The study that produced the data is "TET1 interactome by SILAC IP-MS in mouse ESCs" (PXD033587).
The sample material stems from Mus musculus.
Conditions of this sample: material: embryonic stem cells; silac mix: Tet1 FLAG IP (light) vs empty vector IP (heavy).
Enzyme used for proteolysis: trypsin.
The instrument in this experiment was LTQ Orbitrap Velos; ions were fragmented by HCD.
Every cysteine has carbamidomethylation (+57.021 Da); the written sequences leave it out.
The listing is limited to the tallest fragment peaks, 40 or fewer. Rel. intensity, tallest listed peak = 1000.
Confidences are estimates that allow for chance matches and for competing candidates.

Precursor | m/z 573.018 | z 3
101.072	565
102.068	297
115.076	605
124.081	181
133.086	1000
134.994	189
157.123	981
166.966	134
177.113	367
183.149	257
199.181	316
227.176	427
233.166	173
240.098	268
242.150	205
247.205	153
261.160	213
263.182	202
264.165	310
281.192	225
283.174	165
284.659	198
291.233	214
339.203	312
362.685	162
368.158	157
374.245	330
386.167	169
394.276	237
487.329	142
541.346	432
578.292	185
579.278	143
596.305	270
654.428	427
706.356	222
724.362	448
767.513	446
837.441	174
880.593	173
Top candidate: QQEPIQILLIFLQK(+6) - secure, 99%
Share of listed intensity explained: 59%
Protein: SCY1-like protein 2 (Scyl2, Q8CFE4)
Protein positions: 419-432
Organism: Mus musculus
Observed mass: 1716.032 Da
Marked peaks:
- 101.072: a1
- 199.181: int IL-CO
- 227.176: int IL
- 233.166: int IF-CO
- 240.098: b2-NH3
- 242.150: int IQ
- 261.160: int IF
- 263.182: y2-H2O
- 264.165: y2-NH3
- 281.192: y2
- 339.203: int PIQ
- 368.158: b3-H2O
- 374.245: int LIF
- 386.167: b3
- 394.276: y3
- 487.329: int LLIF
- 541.346: y4
- 578.292: b5-H2O
- 579.278: b5-NH3
- 596.305: b5
- 654.428: y5
- 706.356: b6-H2O
- 724.362: b6
- 767.513: y6
- 837.441: b7
- 880.593: y7